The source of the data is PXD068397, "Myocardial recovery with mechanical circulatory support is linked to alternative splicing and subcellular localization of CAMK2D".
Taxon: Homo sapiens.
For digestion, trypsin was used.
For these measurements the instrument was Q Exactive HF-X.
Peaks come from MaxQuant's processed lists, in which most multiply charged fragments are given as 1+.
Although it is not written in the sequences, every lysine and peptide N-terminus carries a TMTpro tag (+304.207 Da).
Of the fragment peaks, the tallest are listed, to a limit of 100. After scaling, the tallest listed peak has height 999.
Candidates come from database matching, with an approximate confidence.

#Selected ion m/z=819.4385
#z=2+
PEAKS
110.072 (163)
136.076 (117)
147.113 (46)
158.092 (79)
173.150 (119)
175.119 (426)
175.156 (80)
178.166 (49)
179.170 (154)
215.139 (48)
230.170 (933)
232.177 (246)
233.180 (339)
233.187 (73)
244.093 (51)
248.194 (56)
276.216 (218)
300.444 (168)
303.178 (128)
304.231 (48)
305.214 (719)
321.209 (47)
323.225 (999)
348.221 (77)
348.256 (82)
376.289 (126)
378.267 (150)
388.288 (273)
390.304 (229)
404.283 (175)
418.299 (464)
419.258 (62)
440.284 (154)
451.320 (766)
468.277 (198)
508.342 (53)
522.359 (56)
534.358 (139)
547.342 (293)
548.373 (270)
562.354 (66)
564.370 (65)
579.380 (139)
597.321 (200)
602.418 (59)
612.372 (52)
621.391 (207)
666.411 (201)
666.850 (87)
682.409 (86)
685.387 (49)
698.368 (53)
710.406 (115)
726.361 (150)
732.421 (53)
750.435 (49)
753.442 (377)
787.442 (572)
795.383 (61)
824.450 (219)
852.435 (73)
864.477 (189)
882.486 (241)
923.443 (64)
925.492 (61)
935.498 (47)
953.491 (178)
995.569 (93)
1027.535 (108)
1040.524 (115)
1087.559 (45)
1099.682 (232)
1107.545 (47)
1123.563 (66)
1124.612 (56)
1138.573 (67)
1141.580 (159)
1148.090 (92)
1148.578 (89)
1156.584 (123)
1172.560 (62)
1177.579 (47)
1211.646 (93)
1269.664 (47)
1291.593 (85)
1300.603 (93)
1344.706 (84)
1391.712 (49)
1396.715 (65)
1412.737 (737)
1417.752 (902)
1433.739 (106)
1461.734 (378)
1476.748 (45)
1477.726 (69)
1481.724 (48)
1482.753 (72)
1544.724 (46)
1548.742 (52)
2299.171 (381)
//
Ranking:
1) IEYNESM(ox)K [almost certain, 99%]
Mods: oxidation on M7; Chemical formula: C59[13C]14H118N12[15N]4O23S; Share of listed intensity explained: 28%; Backbone bonds with an ion: 7 of 7; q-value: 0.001; Organism: Homo sapiens; Observed mass: 1636.862 Da; Residues the ladder does not order: none
What each peak is:
mz,ion
136.076,Y immonium
305.214,cleaved tag
390.304,a1
418.299,b1
451.320,y1
534.358,y2-CH4SO
547.342,b2
621.391,y3-CH4SO
682.409,a3
685.387,y3
710.406,b3
750.435,y4-CH4SO
787.442,parent-CH4SO^2+
824.450,b4
864.477,y5-CH4SO
925.492,a5
953.491,b5
1027.535,y6-CH4SO
1040.524,b6
1123.563,b7-CH4SO
1156.584,y7-CH4SO